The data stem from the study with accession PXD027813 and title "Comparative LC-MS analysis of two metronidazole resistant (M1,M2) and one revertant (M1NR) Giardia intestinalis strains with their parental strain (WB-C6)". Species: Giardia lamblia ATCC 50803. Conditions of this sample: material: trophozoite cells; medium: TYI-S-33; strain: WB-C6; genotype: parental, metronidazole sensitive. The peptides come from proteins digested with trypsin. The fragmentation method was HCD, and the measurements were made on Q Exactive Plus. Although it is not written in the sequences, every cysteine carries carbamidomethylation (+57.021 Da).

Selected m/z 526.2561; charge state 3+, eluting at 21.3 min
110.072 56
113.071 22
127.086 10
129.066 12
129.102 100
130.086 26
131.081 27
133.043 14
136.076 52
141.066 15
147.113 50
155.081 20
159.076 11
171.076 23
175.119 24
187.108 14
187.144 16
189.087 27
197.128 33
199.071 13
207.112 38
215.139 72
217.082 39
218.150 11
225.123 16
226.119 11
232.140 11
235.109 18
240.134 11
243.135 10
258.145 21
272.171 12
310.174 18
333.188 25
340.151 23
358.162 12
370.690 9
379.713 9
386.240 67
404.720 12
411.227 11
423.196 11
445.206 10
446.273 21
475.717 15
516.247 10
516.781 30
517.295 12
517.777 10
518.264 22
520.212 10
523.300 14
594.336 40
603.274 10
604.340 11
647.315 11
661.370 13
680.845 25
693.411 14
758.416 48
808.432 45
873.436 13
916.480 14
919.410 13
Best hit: TDSASNKDPGSAIASR
ID confidence: 99%
Modified residues: none
Elemental formula: C62H105N21O27
Mass error: -1.5 ppm
Taxon: Giardia intestinalis
Residues whose order the peaks leave open: T1-D2, S3-K7, S11-A12, A14-S15
Peak annotations:
* 175.119 = y_1
* 333.188 = y_3
* 446.273 = y_4
* 604.340 = y_6
* 661.370 = y_7
* 758.416 = y_8
* 379.713 = y_8++
* 873.436 = y_9
* 680.845 = y_14++
* 217.082 = b_2
* 199.071 = b_2-H2O
* 189.087 = a_2